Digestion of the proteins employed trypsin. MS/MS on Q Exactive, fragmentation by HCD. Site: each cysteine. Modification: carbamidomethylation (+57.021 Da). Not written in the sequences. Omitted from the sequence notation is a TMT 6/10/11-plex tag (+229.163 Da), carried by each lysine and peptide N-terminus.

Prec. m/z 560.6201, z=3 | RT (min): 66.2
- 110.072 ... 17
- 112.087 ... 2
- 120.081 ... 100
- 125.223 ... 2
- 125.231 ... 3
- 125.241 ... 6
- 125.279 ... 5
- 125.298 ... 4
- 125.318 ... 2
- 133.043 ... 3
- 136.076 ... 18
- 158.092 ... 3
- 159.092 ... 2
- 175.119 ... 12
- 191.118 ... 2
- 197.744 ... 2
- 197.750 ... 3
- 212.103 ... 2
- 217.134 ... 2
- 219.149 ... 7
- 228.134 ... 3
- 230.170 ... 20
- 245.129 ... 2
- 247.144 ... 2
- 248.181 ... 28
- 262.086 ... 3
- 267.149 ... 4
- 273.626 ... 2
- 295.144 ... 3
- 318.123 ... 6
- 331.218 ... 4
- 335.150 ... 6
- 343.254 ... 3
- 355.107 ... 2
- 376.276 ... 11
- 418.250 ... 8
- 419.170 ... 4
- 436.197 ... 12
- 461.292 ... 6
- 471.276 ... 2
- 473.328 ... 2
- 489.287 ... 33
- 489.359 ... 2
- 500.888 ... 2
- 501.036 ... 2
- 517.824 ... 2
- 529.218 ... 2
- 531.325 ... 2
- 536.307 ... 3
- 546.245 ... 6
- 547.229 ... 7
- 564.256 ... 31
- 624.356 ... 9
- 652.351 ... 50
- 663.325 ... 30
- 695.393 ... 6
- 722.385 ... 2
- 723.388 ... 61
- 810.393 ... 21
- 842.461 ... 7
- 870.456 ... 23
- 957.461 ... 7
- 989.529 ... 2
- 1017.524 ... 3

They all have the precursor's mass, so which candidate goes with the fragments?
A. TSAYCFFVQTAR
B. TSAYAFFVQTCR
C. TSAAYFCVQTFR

TSAYAFFVQTCR (B). Matching b and y ions: 5 for A, 14 for B and 8 for C.

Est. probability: 0.99
Ion assignments: 120.081 immonium F, 723.388 b5, 652.351 b4, 489.287 b3, 564.256 y4, 663.325 y5, 870.456 b6, 810.393 y6, 230.170 tag ion, 136.076 immonium Y, 436.197 y3, 175.119 y1, 624.356 a4, 418.250 b2, 842.461 a6, 547.229 y4-NH3, 219.149 int. FV-CO, 957.461 y7, 546.245 y4-H2O, 695.393 a5, 318.123 y2-NH3, 461.292 a3, 335.150 y2, 267.149 int. FF-CO, 419.170 y3-NH3, 331.218 b1, 158.092 y1-NH3, 1017.524 b7, 262.086 int. TC, 133.043 immonium C(cam), 295.144 int. FF, 228.134 int. VQ, 989.529 a7, 112.087 immonium R-NH3, 471.276 b3-H2O, 273.626 y4-H2O(2+), 247.144 int. FV